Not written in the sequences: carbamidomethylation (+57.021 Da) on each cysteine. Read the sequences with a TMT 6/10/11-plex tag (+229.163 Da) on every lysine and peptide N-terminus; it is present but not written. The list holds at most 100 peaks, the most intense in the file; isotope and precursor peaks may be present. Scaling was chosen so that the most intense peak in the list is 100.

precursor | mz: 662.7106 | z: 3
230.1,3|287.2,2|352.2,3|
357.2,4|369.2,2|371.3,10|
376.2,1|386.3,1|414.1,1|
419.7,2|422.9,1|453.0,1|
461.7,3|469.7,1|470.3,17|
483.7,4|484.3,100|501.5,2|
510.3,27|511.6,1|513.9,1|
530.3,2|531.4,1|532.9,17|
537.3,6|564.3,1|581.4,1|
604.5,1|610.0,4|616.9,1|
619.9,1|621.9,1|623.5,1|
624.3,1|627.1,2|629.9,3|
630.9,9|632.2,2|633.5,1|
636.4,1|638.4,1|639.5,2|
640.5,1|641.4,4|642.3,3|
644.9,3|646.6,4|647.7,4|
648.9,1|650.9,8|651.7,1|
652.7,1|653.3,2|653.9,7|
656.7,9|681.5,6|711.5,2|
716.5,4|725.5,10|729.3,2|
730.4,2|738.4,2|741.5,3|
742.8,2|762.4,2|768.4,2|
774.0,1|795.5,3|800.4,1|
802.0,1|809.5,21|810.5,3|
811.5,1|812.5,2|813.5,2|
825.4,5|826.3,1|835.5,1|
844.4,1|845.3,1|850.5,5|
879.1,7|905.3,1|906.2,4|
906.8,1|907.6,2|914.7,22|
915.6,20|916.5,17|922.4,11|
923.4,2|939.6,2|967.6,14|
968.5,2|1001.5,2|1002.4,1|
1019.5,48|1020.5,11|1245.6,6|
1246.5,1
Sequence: GPKPEPPGSGSPAPPR
Certainty: very high
Error: -0.0 ppm; Share of listed intensity explained: 61%; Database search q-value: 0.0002; Organism: Homo sapiens
Assignments: y3-NH3 at 352.2; y3 at 369.2; b3++ at 371.3; y10++ at 461.7; b5++ at 484.3; y11++ at 510.3; b6++ at 532.9; y5 at 537.3; b8++ at 610.0; b9++ at 653.3; parent-H2O+++ at 656.7; y7 at 681.5; b11-H2O++ at 716.5; b11++ at 725.5; b3 at 741.5; y8 at 768.4; b13++ at 809.5; y9 at 825.4; y9 M+1 at 826.3; y15++ at 850.5; y10 at 922.4; y10 M+1 at 923.4; a5 at 939.6; b5 at 967.6; b5 M+1 at 968.5; y11-H2O at 1001.5; y11-H2O M+1 at 1002.4; y11 at 1019.5; y11 M+1 at 1020.5; y13 at 1245.6; y13 M+1 at 1246.5

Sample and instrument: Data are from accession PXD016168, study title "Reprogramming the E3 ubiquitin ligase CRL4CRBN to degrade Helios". Taxonomy: Homo sapiens. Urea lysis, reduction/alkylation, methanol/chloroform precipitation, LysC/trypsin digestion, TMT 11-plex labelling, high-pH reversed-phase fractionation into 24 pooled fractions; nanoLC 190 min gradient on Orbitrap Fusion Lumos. Experimental condition: run type: fraction series; strain: Jurkat; material: cells; health: T-cell acute lymphoblastic leukemia cell line; time: 4 hours; tmt channels: vehicle (DMSO) x3, ALV1 1 µM, ALV2 1 µM; fraction: 5. The proteins were cleaved with trypsin. MS/MS on Orbitrap Fusion Lumos, fragmentation by CID. Fragments were measured at unit resolution, so match them within 0.5 m/z.